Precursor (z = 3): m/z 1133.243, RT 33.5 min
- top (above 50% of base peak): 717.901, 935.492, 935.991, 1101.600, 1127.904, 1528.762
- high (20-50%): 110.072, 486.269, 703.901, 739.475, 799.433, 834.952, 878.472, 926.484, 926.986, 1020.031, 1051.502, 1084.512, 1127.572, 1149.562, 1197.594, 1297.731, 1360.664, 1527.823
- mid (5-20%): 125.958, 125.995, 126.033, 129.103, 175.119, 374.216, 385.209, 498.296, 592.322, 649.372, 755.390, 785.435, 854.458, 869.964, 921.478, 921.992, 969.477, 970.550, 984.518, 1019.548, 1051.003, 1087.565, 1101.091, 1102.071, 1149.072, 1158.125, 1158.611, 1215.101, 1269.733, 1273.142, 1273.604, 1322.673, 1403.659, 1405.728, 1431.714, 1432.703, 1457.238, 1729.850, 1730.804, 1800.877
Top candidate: RLTDKTAAIMPVHYASNPAYLDDVYAFAQR (high, 99%)
Mods: none | Chemical formula: C153H233N41O45S | Monoisotopic mass: 3396.6925 Da | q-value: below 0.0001 | Source protein: Aminotransferase, DegT/DnrJ/EryC1/StrS family (DVU_0075, Q72FY8) | Species: Nitratidesulfovibrio vulgaris | Order taken from the database: R1-D4, K5-M10, P11-V12, A26-F27, A28-Q29
Fragment annotation: 110.072 Imm-H, 175.119 y1, 374.216 y3, 385.209 b7-NH3++, 486.269 b4, 592.322 y5, 649.372 b12++, 717.901 b13++, 755.390 y6, 799.433 b14++, 834.952 b15++, 854.458 y7, 869.964 b16-NH3++, 878.472 b16++, 926.484 b17-H2O++, 926.986 b17-NH3++, 935.492 b17++, 935.991 b17++ isotope, 969.477 y8, 1019.548 b19++, 1051.003 y18++, 1051.502 y18++ isotope, 1084.512 y9, 1101.600 b10, 1127.572 parent-NH3+++, 1127.904 parent-NH3+++ isotope, 1149.072 y20++, 1197.594 y10, 1215.101 b22++, 1297.731 b12, 1360.664 y11, 1431.714 y12, 1528.762 y13, 1729.850 y15, 1800.877 y16

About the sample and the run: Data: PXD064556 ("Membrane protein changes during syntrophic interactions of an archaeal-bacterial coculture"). The study covers Nitratidesulfovibrio vulgaris str. Hildenborough and Methanococcus maripaludis S2. Cleaved with trypsin. The instrument was Orbitrap Exploris 480, and the fragmentation method was HCD.